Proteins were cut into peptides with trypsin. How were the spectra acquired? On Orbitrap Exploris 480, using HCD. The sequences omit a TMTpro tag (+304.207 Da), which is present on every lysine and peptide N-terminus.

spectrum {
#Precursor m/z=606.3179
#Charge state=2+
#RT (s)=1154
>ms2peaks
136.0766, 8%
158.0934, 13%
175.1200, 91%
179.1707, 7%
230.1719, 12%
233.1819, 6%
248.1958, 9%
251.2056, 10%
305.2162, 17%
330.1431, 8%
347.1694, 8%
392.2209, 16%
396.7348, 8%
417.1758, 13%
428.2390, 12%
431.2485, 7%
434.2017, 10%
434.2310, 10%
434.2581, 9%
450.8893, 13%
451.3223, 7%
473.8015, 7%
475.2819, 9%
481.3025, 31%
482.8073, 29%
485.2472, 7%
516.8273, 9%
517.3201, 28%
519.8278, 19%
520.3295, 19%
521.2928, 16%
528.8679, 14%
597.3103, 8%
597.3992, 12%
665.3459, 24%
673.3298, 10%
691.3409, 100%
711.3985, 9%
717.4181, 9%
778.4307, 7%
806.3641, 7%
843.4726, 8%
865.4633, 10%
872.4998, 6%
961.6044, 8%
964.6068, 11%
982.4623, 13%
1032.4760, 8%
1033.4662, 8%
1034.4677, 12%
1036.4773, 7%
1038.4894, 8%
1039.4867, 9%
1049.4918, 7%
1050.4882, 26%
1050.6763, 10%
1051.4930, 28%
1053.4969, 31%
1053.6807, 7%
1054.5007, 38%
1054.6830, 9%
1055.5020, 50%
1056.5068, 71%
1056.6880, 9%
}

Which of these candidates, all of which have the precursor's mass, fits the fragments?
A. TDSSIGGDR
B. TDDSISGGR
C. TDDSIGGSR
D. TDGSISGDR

D: TDGSISGDR. Matching b and y ions: 6 for A, 4 for B, 4 for C and 9 for D.

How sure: 0.99
Fragment ions: y1-NH3 158.0934, y1 175.1200, intact tag 305.2162, y3-NH3 330.1431, y3 347.1694, y4-NH3 417.1758, y4 434.2017, b2 521.2928, p-H2O 2+ 597.3103, b4 665.3459, y7-H2O 673.3298, y7 691.3409, b5 778.4307, y8 806.3641, b6 865.4633